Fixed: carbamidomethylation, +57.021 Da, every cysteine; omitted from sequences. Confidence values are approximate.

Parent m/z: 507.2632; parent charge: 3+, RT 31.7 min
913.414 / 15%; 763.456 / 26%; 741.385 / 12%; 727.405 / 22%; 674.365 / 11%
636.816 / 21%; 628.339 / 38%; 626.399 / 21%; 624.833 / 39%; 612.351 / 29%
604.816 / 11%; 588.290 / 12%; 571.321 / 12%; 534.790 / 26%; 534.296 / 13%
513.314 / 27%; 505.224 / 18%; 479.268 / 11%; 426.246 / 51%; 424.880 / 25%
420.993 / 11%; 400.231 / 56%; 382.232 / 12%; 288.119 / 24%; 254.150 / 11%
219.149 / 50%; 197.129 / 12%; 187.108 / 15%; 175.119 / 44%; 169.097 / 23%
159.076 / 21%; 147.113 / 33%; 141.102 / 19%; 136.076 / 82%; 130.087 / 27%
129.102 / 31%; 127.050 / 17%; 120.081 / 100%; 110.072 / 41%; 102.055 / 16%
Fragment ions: 175.119 = y1 +R; 400.231 = y4 +PGA; 513.314 = y5 +L; 626.399 = y6 +L; 763.456 = y7 +H; 382.232 = y7^2; 479.268 = y9^2 +GH; 624.833 = y11^2 +YQ; 674.365 = y12^2 +V; 534.790 = y10-NH3^2; 110.072 = Imm-H; 136.076 = Imm-Y
Proposed peptides:
  GDVYQGHHLLPGAR (0.99)
Molecular formula: C67H102N22O19
Calculated monoisotopic mass: 1518.7692 Da
Intensity explained: 36%
Backbone bonds with an ion: 8 of 13
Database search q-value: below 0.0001
From protein: Laminin subunit gamma-3 (LAMC3, Q9Y6N6)
Protein's organism: Homo sapiens
Precursor neutral mass: 1518.768 Da
Probable co-eluting peptide: TGEVGPLGER, charge 2, m/z 507.76; its peaks: 159.076 = b2; 288.119 = b3; 571.321 = y5; 628.339 = y6; 727.405 = y7

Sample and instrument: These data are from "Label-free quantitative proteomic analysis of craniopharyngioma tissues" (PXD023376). The biological source of the sample is Homo sapiens. Sample details: material: tumor tissue; clinical group: adamantinomatous craniopharyngioma. Enzymatic digestion was performed using trypsin. Spectra were recorded on Q Exactive Plus using HCD fragmentation.